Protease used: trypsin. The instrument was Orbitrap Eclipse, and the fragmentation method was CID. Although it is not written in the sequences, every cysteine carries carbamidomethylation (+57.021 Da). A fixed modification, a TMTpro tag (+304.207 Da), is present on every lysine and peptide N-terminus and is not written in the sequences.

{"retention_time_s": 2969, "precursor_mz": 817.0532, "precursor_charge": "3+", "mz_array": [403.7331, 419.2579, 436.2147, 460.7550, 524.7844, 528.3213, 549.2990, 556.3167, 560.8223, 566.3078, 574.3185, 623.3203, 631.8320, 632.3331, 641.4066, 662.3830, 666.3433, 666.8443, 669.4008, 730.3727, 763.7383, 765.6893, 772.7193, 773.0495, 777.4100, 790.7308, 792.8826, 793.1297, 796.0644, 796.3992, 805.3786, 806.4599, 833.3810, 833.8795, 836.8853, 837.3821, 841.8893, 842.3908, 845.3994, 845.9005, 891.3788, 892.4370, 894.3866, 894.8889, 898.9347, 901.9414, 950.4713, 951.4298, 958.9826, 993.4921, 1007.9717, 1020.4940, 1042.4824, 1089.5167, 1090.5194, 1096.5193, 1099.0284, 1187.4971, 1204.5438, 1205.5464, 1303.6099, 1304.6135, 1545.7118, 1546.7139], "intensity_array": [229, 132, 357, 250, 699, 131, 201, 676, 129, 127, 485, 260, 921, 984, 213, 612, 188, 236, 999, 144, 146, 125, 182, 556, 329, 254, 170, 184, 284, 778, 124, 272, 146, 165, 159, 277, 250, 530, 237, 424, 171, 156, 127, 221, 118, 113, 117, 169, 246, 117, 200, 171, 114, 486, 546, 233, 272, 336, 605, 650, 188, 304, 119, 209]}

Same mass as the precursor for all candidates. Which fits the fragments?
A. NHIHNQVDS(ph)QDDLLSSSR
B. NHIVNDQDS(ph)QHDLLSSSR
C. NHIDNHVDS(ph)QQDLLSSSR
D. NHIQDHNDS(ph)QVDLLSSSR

NHIHNQVDS(ph)QDDLLSSSR, candidate A. The matched b and y ions number 17 for A, 9 for B, 10 for C and 9 for D.

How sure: 99%
Interpreted peaks:
436.21: y4+
549.30: y5+
662.38: y6+
777.41: y7+
892.44: y8+
1020.49: y9+
1187.50: y10+
419.26: b1+
556.32: b2+
669.40: b3+
806.46: b4+
403.73: b4++
460.76: b5++
524.78: b6++
574.32: b7++
631.83: b8++
894.39: b12++
1089.52: y10-H3PO4+
1204.54: y11-H3PO4+
1303.61: y12-H3PO4+
1545.71: y14-H3PO4+
841.89: y15-H3PO4++
623.32: b8-NH3++
666.34: b9-H3PO4++
730.37: b10-H3PO4++
845.40: b12-H3PO4++
901.94: b13-H3PO4++
1042.48: b15-NH3++
528.32: a2+
641.41: a3+
632.33: b8++ isotope
666.84: b9-H3PO4++ isotope
845.90: b12-H3PO4++ isotope
894.89: b12++ isotope
1090.52: y10-H3PO4+ isotope
1205.55: y11-H3PO4+ isotope
1546.71: y14-H3PO4+ isotope